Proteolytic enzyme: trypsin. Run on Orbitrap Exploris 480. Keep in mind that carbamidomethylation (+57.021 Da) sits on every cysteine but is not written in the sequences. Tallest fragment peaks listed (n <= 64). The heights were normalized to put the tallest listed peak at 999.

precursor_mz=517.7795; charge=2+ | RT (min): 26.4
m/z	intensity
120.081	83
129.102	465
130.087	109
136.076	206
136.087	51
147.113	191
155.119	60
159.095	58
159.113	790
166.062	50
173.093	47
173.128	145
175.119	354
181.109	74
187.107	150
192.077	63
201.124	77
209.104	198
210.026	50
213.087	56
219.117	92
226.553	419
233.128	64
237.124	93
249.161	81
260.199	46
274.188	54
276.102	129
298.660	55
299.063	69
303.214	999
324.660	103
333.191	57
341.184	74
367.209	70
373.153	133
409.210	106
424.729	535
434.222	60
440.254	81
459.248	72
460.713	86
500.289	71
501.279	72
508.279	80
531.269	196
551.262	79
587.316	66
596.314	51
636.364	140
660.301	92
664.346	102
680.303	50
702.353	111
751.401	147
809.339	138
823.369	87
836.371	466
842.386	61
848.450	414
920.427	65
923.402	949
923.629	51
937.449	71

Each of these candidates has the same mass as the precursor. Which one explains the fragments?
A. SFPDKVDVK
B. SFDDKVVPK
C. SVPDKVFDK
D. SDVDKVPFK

It's C: SVPDKVFDK. Matched ions (b and y): 1 for A, 1 for B, 8 for C and 2 for D.

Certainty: almost certain
Peak labels: {"immonium F": 120.081, "y1-H2O": 129.102, "y1-NH3": 130.087, "y1": 147.113, "a2": 159.113, "b2": 187.107, "int PDK": 341.184, "y3": 409.210, "y7++": 424.729, "y4": 508.279, "int PDKVF": 587.316, "y5": 636.364, "y6": 751.401, "y7": 848.450}